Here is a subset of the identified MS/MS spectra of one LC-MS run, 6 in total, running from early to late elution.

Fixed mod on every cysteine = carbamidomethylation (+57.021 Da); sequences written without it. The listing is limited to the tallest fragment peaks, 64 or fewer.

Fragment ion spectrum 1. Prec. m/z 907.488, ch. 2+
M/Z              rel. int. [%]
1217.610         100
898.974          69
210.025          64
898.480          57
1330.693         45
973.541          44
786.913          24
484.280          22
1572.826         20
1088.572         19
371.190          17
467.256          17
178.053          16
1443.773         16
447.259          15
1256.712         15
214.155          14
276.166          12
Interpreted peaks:
  214.155 a2
  276.166 y2
  371.190 b3
  467.256 b4-NH3
  484.280 b4
  786.913 y14 2+
  898.480 parent-H2O 2+
  898.974 parent-NH3 2+
  973.541 y9
  1088.572 y10
  1217.610 y11
  1330.693 y12
  1443.773 y13
  1572.826 y14
Peptide candidates:
1) QIELIEDGGKVVQETR [high, 90%]
Elemental formula: C77H132N22O28
Calculated monoisotopic mass: 1812.9581 Da
Intensity explained: 81%
Cleavages seen: 7 of 15
Species: Pseudomonas aeruginosa
Residues whose order the peaks leave open: Q1-I2, G8-E14, T15-R16

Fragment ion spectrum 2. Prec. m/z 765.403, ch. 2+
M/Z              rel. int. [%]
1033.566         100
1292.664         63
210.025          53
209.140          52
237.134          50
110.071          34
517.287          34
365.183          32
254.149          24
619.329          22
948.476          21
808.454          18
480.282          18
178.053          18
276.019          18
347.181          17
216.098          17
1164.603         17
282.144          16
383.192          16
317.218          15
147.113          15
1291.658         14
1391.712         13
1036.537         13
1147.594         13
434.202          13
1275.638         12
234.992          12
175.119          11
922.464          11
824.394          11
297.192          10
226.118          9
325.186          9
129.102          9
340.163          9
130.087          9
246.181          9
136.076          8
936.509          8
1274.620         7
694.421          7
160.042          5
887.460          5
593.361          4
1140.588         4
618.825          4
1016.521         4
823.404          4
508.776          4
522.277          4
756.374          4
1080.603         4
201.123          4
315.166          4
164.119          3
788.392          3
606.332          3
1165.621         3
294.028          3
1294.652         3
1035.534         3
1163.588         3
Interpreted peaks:
  129.102 y1-H2O
  130.087 y1-NH3
  136.076 immonium Y
  147.113 y1
  246.181 y2
  254.149 a3
  282.144 b3
  315.166 internal VTN
  317.218 y3
  340.163 internal NPQ
  365.183 b4-H2O
  383.192 b4
  480.282 y4
  508.776 y9-NH3 2+
  517.287 y9 2+
  593.361 y5
  808.454 y7
  936.509 y8
  1033.566 y9
Peptide candidates:
1) (-17.03)-QAVTNPQNTLYAVK [very high, 99%]
Elemental formula: C68H108N18O22
Calculated monoisotopic mass: 1528.7886 Da
Intensity explained: 36%
Cleavages seen: 10 of 13
Species: Pseudomonas aeruginosa
Residues whose order the peaks leave open: Q1-V3, N8-T9

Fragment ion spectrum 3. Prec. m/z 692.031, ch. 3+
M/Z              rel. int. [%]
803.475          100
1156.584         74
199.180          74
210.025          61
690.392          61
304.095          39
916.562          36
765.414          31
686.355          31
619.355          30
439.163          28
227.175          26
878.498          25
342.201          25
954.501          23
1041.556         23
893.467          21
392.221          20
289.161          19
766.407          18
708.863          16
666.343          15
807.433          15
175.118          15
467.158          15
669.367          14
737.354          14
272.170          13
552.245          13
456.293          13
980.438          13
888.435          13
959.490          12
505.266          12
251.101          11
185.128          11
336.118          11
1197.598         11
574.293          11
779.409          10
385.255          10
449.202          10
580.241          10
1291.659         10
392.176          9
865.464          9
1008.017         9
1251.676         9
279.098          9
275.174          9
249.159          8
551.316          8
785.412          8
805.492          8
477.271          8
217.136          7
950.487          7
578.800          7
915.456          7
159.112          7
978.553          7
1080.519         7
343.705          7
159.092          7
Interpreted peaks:
  175.118 y1
  289.161 y3
  449.202 internal EYGV
  574.293 y6
  669.367 b12 2+
  686.355 parent-NH3 3+
  737.354 y7
  765.414 b7-H2O
  779.409 b14 2+
  865.464 b8-NH3
  893.467 b16 2+
  915.456 y17-NH3 2+
  950.487 b18 2+
  959.490 y18 2+
  978.553 b9-NH3
  980.438 y9
  1291.659 y12
Peptide candidates:
1) RANAVRDVLVNEYGVEGGR [high, 90%]
Elemental formula: C87H144N30O29
Calculated monoisotopic mass: 2073.0715 Da
Intensity explained: 20%
Cleavages seen: 8 of 18
Species: Pseudomonas aeruginosa
Residues whose order the peaks leave open: A2-D7, V8-V10, N11-E12, V15-E16

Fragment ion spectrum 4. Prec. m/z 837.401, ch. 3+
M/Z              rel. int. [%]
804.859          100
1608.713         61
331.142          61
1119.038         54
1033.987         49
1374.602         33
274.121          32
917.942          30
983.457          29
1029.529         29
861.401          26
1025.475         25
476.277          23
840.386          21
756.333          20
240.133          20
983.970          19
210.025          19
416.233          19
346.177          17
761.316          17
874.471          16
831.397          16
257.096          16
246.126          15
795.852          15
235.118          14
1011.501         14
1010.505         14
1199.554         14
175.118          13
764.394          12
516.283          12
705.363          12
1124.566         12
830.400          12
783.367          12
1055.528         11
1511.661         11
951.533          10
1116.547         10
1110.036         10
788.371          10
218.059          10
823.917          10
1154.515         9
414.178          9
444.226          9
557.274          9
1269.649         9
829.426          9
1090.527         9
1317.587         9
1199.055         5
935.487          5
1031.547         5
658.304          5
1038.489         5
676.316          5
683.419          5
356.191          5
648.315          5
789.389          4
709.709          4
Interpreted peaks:
  175.118 y1
  218.059 internal CG
  235.118 internal PH
  246.126 a2
  274.121 b2
  331.142 b3
  346.177 internal LTM
  416.233 a4
  444.226 b4
  557.274 y5
  648.315 a6
  658.304 b6-H2O
  676.316 b6
  756.333 y14 2+
  783.367 y7
  789.389 b7
  795.852 y15-H2O 2+
  804.859 y15 2+
  831.397 parent-H2O 3+
  840.386 y8
  861.401 y16 2+
  917.942 y17 2+
  983.457 y18 2+
  1025.475 y10
  1033.987 y19 2+
  1090.527 y20 2+
  1110.036 y21-H2O 2+
  1119.038 y21 2+
  1154.515 y11
  1199.055 y22 2+
  1199.554 y22 2+ isotope
  1317.587 y12
  1374.602 y13
  1511.661 y14
  1608.713 y15
Peptide candidates:
1) LCGLTMLLPHGYEGQGPEHSSAR [very high, 99%]
Elemental formula: C107H168N32O34S2
Calculated monoisotopic mass: 2509.1842 Da
Intensity explained: 69%
Cleavages seen: 17 of 22
Species: Pseudomonas aeruginosa
Residues whose order the peaks leave open: G14-Q15, P17-E18, H19-A22

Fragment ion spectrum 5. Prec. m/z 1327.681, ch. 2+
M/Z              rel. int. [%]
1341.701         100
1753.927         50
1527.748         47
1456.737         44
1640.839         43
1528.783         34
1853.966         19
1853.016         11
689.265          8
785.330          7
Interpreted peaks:
  689.265 b7
  785.330 b8-NH3
  1341.701 y12
  1456.737 y13
  1527.748 y14
  1640.839 y15
  1753.927 y16
  1853.016 y17
Peptide candidates:
1) ADESTNALVLLADPDTVNALEDIVR [high, 90%]
Elemental formula: C113H188N30O43
Calculated monoisotopic mass: 2653.3447 Da
Intensity explained: 85%
Cleavages seen: 7 of 24
Species: Pseudomonas aeruginosa
Residues whose order the peaks leave open: A1-A7, P14-R25

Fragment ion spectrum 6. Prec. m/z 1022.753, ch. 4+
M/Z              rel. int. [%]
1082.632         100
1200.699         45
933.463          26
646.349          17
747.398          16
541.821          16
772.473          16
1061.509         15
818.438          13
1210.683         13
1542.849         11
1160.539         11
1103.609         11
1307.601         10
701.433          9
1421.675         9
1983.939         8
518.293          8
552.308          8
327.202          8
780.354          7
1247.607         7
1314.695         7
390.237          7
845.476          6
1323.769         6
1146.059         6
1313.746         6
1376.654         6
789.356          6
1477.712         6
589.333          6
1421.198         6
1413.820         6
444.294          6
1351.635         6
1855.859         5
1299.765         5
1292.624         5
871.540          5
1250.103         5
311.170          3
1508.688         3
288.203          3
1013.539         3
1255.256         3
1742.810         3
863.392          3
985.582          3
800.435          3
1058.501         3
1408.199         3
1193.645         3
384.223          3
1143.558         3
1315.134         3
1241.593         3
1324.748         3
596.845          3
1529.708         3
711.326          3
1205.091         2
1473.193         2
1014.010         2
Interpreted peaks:
  288.203 y2
  327.202 b3
  384.223 b4
  518.293 y4
  589.333 y5
  646.349 y6
  747.398 y7
  800.435 y8-H2O
  818.438 y8
  933.463 y9
  1061.509 y10
  1247.607 y11
  1376.654 y12
  1421.198 b27 2+
  1477.712 y13
Peptide candidates:
1) NVLGWSDANSTEFDKSSGHPVVGLITEWQDATGATEIR [high, 90%]
Elemental formula: C178H271N49O62
Calculated monoisotopic mass: 4086.9559 Da
Intensity explained: 26%
Cleavages seen: 13 of 37
Species: Pseudomonas aeruginosa
Residues whose order the peaks leave open: N1-L3, W5-I25, T35-E36, I37-R38

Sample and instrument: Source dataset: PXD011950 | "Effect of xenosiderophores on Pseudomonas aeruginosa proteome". The specimen is from Pseudomonas aeruginosa PAO1. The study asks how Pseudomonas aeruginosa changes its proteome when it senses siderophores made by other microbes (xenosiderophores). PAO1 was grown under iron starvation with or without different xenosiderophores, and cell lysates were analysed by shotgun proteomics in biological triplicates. Sample conditions: strain: PAO1; material: cell lysate; medium: iron-starvation medium. The digesting enzyme was trypsin. Instrument used: Q Exactive.